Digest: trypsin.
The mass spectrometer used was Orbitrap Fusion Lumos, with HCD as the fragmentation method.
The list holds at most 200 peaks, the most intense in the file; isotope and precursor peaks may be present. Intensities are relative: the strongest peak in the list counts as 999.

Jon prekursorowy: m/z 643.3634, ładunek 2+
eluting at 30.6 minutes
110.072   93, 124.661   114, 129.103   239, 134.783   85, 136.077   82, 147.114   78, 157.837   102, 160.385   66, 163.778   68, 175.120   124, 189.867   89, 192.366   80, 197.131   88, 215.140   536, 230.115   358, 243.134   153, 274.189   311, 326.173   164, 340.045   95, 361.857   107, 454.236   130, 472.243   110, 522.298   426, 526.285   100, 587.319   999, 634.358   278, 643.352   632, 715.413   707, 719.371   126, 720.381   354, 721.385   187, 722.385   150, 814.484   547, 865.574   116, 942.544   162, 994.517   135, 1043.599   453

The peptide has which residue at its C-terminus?
Arginine [R].

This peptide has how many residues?
Its length is 11 residues.

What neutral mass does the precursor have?
It comes to 1284.712 Da, via (m/z − 1.00728) × 2.

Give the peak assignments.
175.120: y1, 215.140: a2, 230.115: TQ internal, 243.134: b2, 274.189: y2, 326.173: b3-18, 454.236: b4-18, 472.243: b4, 522.298: y9^2, 587.319: y5, 634.358: p-18^2, 715.413: y6, 814.484: y7, 942.544: y8, 994.517: b9-18, 1043.599: y9

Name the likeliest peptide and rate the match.
EITQVKPSEVR [firm]